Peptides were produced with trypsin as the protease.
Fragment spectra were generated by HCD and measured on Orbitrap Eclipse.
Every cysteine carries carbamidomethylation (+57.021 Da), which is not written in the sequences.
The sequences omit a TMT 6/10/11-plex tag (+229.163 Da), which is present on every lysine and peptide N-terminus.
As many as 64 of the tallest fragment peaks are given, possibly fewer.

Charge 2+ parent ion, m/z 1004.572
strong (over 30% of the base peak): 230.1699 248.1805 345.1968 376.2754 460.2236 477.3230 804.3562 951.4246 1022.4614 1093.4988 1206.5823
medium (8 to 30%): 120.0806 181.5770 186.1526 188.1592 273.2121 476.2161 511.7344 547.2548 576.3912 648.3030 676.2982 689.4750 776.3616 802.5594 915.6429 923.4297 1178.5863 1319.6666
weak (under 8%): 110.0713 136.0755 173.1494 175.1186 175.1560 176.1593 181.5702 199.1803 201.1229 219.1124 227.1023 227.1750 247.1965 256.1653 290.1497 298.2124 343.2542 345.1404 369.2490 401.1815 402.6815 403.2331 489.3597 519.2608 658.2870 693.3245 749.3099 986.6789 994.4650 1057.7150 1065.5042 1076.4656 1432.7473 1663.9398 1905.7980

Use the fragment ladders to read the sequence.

Neutral precursor mass: 2007.129 Da, from m/z 1004.572 at charge 2+.

y series read C-terminus first; origin at water plus a proton (19.018):
y1 376.2754: +357.2576 = K(+229.16)
y2 477.3230: +101.0476 = T
y3 576.3912: +99.0682 = V
y4 689.4750: +113.0838 = L/I
y5 802.5594: +113.0844 = L/I
y6 915.6429: +113.0835 = L/I
y7 986.6789: +71.0360 = A
y8 1057.7150: +71.0361 = A
y ion 1663.9398: +606.2248 = a gap, left open
From the last y ion to the whole peptide (MH+): 344.20 = a mass that would fit D, after taking off the terminal +229.16

From a start of one proton (1.007), the b ions read from the N-terminal end:
b1 345.1968: +344.1895 = a mass that would fit D, after taking off the terminal +229.16
b2 460.2236: +115.0268 = D
b3 547.2548: +87.0312 = S
b4 676.2982: +129.0434 = E
b5 804.3562: +128.0580 = Q
b6 951.4246: +147.0684 = F
b7 1022.4614: +71.0368 = A
b8 1093.4988: +71.0374 = A
b9 1206.5823: +113.0835 = L/I
b10 1319.6666: +113.0843 = L/I
b11 1432.7473: +113.0807 = L/I
Gap from the last b ion to MH+ - H2O: 557.38 = a gap, left open

Partial sequence: <gap 344.1895>DSEQFAALLLVTK. Leu and Ile weigh the same, so both are written L.

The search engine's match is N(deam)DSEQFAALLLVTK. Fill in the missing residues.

(tmt)-N(deam) accounts for the 344.1895 gap (calc. 344.190).
The peptide's calculated mass is 2007.129 Da.

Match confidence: 99%
Peak assignments: {"whole tag": 230.17, "b1+": 345.20, "b8+": 1093.50, "b5+": 804.36, "y1+": 376.28, "b7+": 1022.46, "y2+": 477.32, "b9+": 1206.58, "b2+": 460.22, "b6+": 951.42, "y3+": 576.39, "b4+": 676.30, "imm(F)": 120.08, "y4+": 689.48, "b10+": 1319.67, "a6+": 923.43, "y5+": 802.56, "a4+": 648.30, "internal-EQFA": 476.22, "a5+": 776.36, "b3+": 547.25, "y6+": 915.64, "a9+": 1178.59, "y7+": 986.68, "b11+": 1432.75, "a7+": 994.47, "a8+": 1065.50, "internal-ALL": 298.21, "y8+": 1057.72, "a3+": 519.26, "internal-FAA": 290.15, "internal-LL": 227.18, "internal-LL-CO": 199.18, "internal-AAL": 256.17, "internal-AALL": 369.25, "b4-H2O+": 658.29, "y13+": 1663.94, "internal-FA": 219.11, "internal-SEQ": 345.14, "internal-VT": 201.12, "b8-NH3+": 1076.47, "internal-FAAL": 403.23}